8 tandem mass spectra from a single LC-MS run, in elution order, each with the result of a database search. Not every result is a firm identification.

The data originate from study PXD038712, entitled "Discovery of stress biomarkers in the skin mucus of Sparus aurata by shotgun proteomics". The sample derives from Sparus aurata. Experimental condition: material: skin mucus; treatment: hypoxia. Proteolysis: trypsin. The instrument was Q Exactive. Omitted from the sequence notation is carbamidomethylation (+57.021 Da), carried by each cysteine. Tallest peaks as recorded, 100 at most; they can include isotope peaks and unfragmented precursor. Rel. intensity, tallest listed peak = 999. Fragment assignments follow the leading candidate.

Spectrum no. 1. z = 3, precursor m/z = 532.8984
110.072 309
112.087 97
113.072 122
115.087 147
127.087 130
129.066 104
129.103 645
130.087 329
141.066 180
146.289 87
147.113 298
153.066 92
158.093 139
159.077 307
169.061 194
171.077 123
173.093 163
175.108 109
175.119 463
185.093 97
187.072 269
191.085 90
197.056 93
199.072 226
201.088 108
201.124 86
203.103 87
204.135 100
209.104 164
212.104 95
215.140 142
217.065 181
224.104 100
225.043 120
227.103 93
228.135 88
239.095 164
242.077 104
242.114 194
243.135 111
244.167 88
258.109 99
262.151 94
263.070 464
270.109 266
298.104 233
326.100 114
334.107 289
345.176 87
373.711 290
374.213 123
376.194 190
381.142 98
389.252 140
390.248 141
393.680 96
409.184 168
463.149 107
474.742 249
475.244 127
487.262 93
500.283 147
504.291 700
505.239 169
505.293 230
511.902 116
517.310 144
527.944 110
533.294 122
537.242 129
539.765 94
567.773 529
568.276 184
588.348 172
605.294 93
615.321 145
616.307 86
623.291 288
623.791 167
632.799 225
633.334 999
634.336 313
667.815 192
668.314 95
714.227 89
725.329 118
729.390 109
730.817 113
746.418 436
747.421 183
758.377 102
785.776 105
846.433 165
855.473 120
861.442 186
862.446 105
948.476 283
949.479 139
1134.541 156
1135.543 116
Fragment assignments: 147.113 (y1), 390.248 (y3), 504.291 (y4), 633.334 (y5), 746.418 (y6), 373.711 (y6(2+)), 861.442 (y7), 948.476 (y8), 474.742 (y8(2+)), 1134.541 (y10), 567.773 (y10(2+)), 667.815 (y12(2+)), 725.329 (y13(2+)), 263.070 (b2), 334.107 (b3), 463.149 (b4), 129.103 (y1-18), 130.087 (y1-17), 487.262 (y4-17), 615.321 (y5-18), 616.307 (y5-17), 729.390 (y6-17), 623.291 (y11-18(2+)), 199.072 (b2-64), 270.109 (b3-64), 258.109 (internal AEG), 112.087 (immonium R-17), 374.213 (y6(2+) isotope), 475.244 (y8(2+) isotope), 505.293 (y4 isotope), 568.276 (y10(2+) isotope), 623.791 (y11-18(2+) isotope), 634.336 (y5 isotope), 668.314 (y12(2+) isotope), 747.421 (y6 isotope), 862.446 (y7 isotope), 949.479 (y8 isotope), 1135.543 (y10 isotope)
Best candidate: M(+15.99)DAEGESDLENSRK
Certainty: almost certain, 99%

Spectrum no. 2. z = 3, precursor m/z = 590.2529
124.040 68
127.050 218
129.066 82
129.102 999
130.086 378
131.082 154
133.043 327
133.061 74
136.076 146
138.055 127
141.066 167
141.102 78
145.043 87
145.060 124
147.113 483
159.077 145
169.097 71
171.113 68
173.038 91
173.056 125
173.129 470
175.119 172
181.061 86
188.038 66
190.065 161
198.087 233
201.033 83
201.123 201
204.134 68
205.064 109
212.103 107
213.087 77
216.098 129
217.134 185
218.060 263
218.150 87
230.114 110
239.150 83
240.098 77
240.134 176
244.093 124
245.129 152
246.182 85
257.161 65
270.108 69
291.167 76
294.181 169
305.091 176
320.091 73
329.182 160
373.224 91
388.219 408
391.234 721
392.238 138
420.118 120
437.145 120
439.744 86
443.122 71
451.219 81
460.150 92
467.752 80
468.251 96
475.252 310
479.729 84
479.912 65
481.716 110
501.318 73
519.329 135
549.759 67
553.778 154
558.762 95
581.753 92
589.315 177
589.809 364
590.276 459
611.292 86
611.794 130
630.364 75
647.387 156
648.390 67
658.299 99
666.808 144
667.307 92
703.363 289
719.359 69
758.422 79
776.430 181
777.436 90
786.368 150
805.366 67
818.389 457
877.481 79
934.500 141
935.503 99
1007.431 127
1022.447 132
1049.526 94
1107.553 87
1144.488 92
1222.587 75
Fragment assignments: 147.113 (y1), 294.181 (y2), 391.234 (y3), 519.329 (y4), 647.387 (y5), 776.430 (y6), 877.481 (y7), 934.500 (y8), 467.752 (y8(2+)), 1049.526 (y9), 553.778 (y10(2+)), 611.292 (y11(2+)), 218.060 (b2), 305.091 (b3), 420.118 (b4), 129.102 (y1-18), 130.086 (y1-17), 373.224 (y3-18), 501.318 (y4-18), 630.364 (y5-17), 758.422 (y6-18), 666.808 (y12-17(2+)), 133.043 (a1), 190.065 (a2), 392.238 (y3 isotope), 611.794 (y11(2+) isotope), 648.390 (y5 isotope), 667.307 (y12-17(2+) isotope), 777.436 (y6 isotope), 935.503 (y8 isotope)
Best candidate: CGSDQDGDGTEQKPFK
Certainty: almost certain, 99%

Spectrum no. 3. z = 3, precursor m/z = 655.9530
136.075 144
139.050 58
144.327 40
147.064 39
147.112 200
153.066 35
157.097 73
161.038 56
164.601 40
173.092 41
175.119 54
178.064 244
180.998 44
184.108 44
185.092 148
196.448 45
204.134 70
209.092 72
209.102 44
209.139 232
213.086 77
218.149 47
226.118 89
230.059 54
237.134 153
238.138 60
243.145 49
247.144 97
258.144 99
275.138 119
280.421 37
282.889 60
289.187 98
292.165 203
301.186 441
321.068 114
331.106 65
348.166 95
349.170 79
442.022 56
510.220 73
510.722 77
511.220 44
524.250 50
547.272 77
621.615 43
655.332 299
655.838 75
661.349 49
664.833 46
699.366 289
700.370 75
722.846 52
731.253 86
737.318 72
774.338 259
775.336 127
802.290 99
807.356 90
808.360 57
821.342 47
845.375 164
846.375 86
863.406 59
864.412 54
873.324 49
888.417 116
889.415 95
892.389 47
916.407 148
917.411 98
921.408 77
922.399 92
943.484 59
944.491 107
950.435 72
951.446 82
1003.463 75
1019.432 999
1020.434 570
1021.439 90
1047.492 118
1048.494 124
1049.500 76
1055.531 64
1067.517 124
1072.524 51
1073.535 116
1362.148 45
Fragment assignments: 147.112 (y1), 204.134 (y2), 301.186 (y3), 699.366 (y7), 664.833 (y12(2+)), 321.068 (b2), 700.370 (y7 isotope)
Best candidate: CCTTDLCNNKPATEPGK
Certainty: highly likely, 90%
Likely interfering peptide: RAEAGSSDAAPSSDGSLDAAK (3+), giving 218.149 (y2), 289.187 (y3), 661.349 (y7), 774.338 (b8), 845.375 (b9), 863.406 (y9), 916.407 (b10), 950.435 (y10), 1047.492 (y11)

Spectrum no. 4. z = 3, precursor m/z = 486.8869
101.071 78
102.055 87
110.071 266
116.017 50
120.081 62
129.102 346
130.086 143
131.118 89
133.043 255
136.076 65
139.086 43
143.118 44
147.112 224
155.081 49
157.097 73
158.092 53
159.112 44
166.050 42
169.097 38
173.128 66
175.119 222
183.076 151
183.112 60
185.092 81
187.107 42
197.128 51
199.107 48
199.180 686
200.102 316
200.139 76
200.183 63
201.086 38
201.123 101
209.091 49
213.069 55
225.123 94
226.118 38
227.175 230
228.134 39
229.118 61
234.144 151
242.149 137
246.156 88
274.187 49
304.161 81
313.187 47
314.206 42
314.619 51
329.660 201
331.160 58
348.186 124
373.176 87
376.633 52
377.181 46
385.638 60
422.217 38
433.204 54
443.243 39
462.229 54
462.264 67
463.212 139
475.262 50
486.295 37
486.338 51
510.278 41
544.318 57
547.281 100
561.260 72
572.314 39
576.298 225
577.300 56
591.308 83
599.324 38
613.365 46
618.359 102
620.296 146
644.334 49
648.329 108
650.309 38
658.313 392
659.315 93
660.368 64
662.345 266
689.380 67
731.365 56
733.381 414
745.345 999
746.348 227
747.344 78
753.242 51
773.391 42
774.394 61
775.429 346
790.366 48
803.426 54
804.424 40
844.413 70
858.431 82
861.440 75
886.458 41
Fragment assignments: 147.112 (y1), 234.144 (y2), 348.186 (y3), 463.212 (y4), 576.298 (y5), 689.380 (y6), 803.426 (y7), 385.638 (b6(2+)), 129.102 (y1-18), 130.086 (y1-17), 331.160 (y3-17), 462.229 (y8-17(2+)), 753.242 (b6-17), 376.633 (b6-18(2+)), 133.043 (a1), 110.071 (immonium H), 577.300 (y5 isotope), 804.424 (y7 isotope)
Best candidate: CPTCHNILDNSK
Certainty: almost certain, 99%

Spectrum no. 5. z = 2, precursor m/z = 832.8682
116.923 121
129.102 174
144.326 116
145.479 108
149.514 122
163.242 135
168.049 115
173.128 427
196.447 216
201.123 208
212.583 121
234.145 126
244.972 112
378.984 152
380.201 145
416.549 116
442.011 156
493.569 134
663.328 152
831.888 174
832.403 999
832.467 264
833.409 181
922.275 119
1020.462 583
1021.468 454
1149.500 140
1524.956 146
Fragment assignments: 663.328 (y6), 1020.462 (y9), 1149.500 (y10), 201.123 (b2), 129.102 (y1-18), 173.128 (a2), 1021.468 (y9 isotope)
Best candidate: TVEGEEPMETDQTAK
Certainty: highly likely, 90%

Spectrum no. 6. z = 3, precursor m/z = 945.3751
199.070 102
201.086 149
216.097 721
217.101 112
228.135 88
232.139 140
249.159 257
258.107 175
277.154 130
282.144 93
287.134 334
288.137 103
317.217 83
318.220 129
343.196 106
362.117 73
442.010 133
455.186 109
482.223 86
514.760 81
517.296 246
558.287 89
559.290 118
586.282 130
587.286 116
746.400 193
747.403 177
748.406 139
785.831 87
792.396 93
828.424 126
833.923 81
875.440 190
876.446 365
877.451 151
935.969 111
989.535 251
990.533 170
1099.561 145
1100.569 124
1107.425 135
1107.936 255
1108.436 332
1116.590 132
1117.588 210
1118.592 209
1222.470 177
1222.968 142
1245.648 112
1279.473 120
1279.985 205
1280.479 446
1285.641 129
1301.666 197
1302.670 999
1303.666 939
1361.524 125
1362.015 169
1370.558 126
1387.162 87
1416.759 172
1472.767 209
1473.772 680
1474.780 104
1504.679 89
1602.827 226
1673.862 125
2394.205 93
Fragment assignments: 232.139 (y2), 792.396 (y7), 1370.558 (y11), 1107.425 (y17(2+)), 1279.473 (y20(2+)), 277.154 (b2), 249.159 (a2), 1107.936 (y17(2+) isotope), 1108.436 (y17(2+) 2nd isotope), 1279.985 (y20(2+) isotope), 1280.479 (y20(2+) 2nd isotope)
Best candidate: IYDNDGCCFRYECECTCSLVGR
Certainty: about even, 60%
Likely interfering peptide: SQAEGLGQQLETQAEGIK (2+), giving 216.097 (b2), 287.134 (b3), 317.217 (y3), 517.296 (y5), 586.282 (b6), 746.400 (y7), 875.440 (y8), 1301.666 (y12)

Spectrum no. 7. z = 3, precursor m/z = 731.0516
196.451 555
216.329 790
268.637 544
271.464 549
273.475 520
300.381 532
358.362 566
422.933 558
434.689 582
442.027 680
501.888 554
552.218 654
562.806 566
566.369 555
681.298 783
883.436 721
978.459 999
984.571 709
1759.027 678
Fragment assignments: 984.571 (y9), 681.298 (b5), 978.459 (b8)
Best candidate: DFRFDPSLTQPSVIVQDVK
Certainty: about even, 60%

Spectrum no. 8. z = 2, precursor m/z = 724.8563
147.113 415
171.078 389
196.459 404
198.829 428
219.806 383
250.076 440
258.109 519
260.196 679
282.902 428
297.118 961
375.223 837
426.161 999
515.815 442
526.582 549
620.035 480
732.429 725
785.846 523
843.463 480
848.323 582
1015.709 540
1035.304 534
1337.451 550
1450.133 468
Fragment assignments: 147.113 (y1), 260.196 (y2), 375.223 (y3), 732.429 (y6), 297.118 (b3), 426.161 (b4), 848.323 (b7), 843.463 (y7-17), 258.109 (internal QE)
Best candidate: (-17.03)-QGQEYQMLLDIK
Certainty: almost certain, 99%